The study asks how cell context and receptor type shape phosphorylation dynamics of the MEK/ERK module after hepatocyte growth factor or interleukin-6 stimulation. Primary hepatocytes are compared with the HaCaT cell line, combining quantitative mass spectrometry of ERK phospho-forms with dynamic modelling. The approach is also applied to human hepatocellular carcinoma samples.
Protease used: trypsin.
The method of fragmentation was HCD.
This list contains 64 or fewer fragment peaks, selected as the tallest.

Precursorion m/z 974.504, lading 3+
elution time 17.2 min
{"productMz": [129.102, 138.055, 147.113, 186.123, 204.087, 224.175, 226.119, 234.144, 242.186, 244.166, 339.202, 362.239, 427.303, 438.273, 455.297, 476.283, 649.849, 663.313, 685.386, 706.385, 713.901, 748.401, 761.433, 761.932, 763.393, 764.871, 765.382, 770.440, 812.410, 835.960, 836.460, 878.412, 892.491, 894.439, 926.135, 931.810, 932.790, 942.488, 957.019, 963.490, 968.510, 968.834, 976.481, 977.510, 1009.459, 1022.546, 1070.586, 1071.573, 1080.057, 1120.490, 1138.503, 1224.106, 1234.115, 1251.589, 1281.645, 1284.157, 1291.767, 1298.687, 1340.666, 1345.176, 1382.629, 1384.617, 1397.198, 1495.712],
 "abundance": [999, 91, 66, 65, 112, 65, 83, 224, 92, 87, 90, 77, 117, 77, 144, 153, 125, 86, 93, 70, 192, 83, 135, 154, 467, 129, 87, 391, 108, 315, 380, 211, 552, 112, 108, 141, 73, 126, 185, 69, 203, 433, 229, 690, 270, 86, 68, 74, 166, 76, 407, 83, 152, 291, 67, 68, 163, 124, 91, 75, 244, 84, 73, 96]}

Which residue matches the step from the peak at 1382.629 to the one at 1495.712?
Observed difference: 113.083. Matching residue: leucine or isoleucine (L/I). Residue mass: 113.084.

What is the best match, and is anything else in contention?
#1 KLNVTEQEKIDKLMIEMDGTENKSK (prob. 99%)

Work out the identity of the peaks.
y1 147.113
y2 234.144
y3 362.239
y4 476.283
y7 763.393
y8 878.412
y9 1009.459
y10 1138.503
y11 1251.589
y12 1382.629
y13 1495.712
y14²⁺ 812.410
y21²⁺ 1234.115
y23²⁺ 1340.666
y24²⁺ 1397.198
y24³⁺ 931.810
b2 242.186
b4 455.297
b6 685.386
b8 942.488
b9 1070.586
b11 1298.687
b11²⁺ 649.849
b12²⁺ 713.901
b13²⁺ 770.440
b14²⁺ 835.960
b15²⁺ 892.491
b16²⁺ 957.019
b17²⁺ 1022.546
b18²⁺ 1080.057
y1-H2O 129.102
y10-H2O 1120.490
b2-H2O 224.175
b3-NH3 339.202
b4-NH3 438.273
b13-H2O²⁺ 761.433
b13-NH3²⁺ 761.932
a4 427.303
p-H2O³⁺ 968.510
p-NH3³⁺ 968.834
b14²⁺ iso1 836.460